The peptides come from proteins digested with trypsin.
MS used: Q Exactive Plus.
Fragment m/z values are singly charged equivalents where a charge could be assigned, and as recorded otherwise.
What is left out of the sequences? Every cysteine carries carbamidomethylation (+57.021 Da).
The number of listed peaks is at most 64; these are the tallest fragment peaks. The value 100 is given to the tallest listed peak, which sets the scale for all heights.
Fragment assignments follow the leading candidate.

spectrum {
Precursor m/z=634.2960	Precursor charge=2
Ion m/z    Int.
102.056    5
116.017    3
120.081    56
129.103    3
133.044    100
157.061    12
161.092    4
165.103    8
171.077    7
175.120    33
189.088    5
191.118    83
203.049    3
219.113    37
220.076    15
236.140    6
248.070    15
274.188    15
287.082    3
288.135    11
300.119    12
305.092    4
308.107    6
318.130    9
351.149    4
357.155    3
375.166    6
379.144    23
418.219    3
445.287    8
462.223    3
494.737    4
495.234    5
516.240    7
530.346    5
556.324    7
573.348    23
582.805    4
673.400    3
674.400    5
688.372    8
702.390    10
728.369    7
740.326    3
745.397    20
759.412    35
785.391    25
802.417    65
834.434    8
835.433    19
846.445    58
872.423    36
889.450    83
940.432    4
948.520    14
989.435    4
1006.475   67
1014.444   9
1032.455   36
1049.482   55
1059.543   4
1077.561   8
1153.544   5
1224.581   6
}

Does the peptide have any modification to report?
Yes. Reportable: carbamylation on K9.

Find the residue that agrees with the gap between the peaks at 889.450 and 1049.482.
Gap: 160.032 | Match: cysteine (C) with carbamidomethylation | Residue mass: 160.031

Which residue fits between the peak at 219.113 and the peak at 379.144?
The observed gap, 160.031, agrees with the residue mass of cysteine (C) with carbamidomethylation, 160.031.

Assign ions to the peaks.
imm(C(cam)) = 133.044, y8 = 889.450, a2 = 191.118, y7 = 802.417, imm(F) = 120.081, y9 = 1049.482, b2 = 219.113, y8-NH3 = 872.423, y9-NH3 = 1032.455, y1 = 175.120, y7-NH3 = 785.391, y4 = 573.348, b3 = 379.144, y6 = 745.397, y2 = 274.188, internal CS-CO = 220.076, internal CS = 248.070, y3 = 445.287, y5 = 688.372, y9-H2O^2 = 516.240, y4-NH3 = 556.324, y6-NH3 = 728.369, internal FC = 308.107, a3 = 351.149, internal CSG = 305.092, internal CSG-H2O = 287.082

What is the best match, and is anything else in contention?
AFCSGGDQK(+43.01)VR
Conf.: 0.90

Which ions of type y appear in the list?
y1, y2, y3, y4, y5, y6, y7, y8 and y9.

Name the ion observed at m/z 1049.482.
Peak at m/z 1049.482, assigned y9: the last 9 residues (CSGGDQKVR), charge 1+.